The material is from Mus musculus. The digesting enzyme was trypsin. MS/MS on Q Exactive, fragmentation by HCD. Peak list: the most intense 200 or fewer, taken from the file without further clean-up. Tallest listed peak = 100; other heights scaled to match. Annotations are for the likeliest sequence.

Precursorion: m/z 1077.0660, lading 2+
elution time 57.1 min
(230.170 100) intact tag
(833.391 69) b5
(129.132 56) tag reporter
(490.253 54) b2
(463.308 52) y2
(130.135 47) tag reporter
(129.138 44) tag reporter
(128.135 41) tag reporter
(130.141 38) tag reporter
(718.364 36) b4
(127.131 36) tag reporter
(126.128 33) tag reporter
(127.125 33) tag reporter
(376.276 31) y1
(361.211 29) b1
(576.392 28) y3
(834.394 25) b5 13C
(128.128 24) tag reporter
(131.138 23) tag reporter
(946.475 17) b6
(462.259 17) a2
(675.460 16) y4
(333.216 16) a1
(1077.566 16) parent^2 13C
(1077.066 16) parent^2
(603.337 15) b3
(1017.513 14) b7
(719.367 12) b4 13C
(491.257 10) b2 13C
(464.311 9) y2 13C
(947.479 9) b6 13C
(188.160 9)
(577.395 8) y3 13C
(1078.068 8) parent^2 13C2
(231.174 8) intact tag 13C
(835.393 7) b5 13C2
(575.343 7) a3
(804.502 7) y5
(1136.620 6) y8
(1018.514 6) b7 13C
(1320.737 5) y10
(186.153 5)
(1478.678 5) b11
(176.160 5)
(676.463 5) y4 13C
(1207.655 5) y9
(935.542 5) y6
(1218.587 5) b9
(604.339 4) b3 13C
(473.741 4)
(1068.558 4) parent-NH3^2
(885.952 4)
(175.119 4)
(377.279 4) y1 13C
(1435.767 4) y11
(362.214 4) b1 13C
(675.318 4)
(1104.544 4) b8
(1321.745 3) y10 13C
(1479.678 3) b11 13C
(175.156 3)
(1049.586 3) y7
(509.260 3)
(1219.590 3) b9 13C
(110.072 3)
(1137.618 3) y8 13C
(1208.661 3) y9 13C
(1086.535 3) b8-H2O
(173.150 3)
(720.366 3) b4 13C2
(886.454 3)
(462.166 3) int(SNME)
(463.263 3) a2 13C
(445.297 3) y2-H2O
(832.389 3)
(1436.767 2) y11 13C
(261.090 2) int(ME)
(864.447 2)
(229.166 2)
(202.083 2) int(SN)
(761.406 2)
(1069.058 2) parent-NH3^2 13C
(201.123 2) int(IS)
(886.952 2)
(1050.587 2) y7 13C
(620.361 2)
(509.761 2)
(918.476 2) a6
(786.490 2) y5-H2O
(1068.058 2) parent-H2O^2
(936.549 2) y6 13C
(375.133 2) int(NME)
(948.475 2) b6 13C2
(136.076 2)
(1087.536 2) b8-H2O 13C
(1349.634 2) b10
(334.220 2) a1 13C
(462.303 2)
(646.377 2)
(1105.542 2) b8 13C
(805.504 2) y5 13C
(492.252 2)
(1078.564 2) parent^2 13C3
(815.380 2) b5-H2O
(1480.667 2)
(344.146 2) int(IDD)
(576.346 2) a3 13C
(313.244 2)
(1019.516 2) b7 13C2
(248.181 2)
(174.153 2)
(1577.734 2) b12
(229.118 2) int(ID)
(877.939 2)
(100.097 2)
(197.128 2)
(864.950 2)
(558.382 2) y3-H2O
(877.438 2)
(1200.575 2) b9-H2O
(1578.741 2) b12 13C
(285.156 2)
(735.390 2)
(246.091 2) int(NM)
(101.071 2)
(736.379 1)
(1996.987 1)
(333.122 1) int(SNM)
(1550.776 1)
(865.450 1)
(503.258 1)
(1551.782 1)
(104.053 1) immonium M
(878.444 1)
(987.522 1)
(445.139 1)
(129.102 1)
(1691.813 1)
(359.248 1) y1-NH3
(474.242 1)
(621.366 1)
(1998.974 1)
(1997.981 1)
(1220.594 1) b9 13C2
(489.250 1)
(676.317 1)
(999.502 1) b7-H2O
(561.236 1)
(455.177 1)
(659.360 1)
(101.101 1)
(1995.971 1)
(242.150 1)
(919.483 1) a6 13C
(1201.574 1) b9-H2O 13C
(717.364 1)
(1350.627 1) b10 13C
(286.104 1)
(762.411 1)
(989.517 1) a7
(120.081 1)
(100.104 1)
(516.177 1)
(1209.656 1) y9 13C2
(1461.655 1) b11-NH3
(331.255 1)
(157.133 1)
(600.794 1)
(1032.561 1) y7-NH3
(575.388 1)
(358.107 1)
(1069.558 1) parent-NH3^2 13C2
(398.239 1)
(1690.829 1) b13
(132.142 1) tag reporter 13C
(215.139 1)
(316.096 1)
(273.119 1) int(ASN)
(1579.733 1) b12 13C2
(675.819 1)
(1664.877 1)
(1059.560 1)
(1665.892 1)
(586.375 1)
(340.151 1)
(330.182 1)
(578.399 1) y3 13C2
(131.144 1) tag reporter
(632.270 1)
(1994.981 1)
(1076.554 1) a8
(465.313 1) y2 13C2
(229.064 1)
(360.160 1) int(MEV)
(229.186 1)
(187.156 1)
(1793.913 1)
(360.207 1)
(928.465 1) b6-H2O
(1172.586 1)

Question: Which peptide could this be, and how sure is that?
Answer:
* [+229.1629]-MEIDDLASNMEVISK[+229.1629] (99%)

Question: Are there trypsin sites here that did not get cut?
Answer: No missed cleavages.